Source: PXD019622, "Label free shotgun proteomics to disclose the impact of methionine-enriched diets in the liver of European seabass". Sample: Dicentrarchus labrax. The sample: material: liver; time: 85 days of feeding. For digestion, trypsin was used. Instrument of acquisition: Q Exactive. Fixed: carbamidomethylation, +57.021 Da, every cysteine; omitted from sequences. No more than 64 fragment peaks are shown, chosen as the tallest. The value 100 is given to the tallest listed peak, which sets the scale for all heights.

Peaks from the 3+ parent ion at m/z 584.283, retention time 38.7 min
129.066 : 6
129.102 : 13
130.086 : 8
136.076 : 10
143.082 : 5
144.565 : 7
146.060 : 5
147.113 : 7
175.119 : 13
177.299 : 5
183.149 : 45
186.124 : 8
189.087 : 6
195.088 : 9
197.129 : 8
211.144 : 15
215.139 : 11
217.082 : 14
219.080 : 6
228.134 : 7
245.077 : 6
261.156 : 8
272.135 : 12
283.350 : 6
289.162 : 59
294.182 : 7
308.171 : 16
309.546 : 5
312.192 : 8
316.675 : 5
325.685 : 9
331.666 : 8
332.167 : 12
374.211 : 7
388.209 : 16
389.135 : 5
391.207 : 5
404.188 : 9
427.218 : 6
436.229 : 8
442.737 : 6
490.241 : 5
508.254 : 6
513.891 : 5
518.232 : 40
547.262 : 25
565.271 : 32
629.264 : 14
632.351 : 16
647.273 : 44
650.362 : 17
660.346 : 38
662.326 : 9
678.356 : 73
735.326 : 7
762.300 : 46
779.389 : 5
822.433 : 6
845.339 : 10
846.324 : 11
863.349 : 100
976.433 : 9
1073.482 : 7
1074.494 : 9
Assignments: y1 = 175.119 | internal IP-CO = 183.149 | internal TD-CO = 189.087 | internal HG = 195.088 | internal IP = 211.144 | a2 = 215.139 | internal TD = 217.082 | internal DE = 245.077 | y2-NH3 = 272.135 | y2 = 289.162 | internal PIT-H2O = 294.182 | internal HGI = 308.171 | internal PIT = 312.192 | b7++ = 388.209 | y3 = 404.188 | internal PITD = 427.218 | internal LQHG = 436.229 | b4-H2O = 490.241 | b4 = 508.254 | y4 = 518.232 | b5-H2O = 547.262 | b5 = 565.271 | y5-H2O = 629.264 | y5 = 647.273 | a6 = 650.362 | b6-H2O = 660.346 | b6 = 678.356 | y6 = 762.300 | y7-H2O = 845.339 | y7-NH3 = 846.324 | y7 = 863.349 | y8 = 976.433 | y9 = 1073.482 | y9 13C = 1074.494
Candidate peptides: {"ELQHGIPITDENDNR": "near certain"}
Mods: none | Formula: C72H115N23O28 | Calculated mass: 1749.8282 Da | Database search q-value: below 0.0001 | Protein's organism: Dicentrarchus labrax